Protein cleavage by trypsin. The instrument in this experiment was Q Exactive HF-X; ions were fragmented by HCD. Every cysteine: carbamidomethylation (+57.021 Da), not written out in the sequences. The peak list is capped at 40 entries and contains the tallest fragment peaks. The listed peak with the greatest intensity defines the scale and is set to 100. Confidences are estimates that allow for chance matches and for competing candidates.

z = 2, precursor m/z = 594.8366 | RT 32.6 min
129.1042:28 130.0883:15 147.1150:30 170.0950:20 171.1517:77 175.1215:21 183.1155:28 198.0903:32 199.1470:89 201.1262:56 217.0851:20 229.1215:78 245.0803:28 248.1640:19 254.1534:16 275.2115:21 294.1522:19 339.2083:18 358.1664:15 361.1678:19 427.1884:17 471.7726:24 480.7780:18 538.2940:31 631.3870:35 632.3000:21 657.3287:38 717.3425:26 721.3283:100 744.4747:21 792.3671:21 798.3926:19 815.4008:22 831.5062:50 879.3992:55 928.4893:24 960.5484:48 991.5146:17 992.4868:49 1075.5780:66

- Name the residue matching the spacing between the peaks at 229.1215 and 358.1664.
  Delta = 129.0449; match: glutamate (E) (residue mass 129.0426).

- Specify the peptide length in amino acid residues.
  10 residues long.

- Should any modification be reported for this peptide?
  No, there is none to report.

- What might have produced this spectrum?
  IDESIDQIKK, probability 99%

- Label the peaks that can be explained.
  147.1150: y1, 275.2115: y2, 631.3870: y5, 744.4747: y6, 831.5062: y7, 960.5484: y8, 480.7780: y8²⁺, 1075.5780: y9, 538.2940: y9²⁺, 229.1215: b2, 358.1664: b3, 129.1042: y1-H2O, 130.0883: y1-NH3, 471.7726: y8-H2O²⁺, 427.1884: b4-H2O, 201.1262: a2
Probably mixed in: VVISAPASGDM(+15.99)K/2 at m/z 595.82, with 199.1470: b2, 294.1522: y2, 721.3283: y7, 792.3671: y8, 879.3992: y9, 992.4868: y10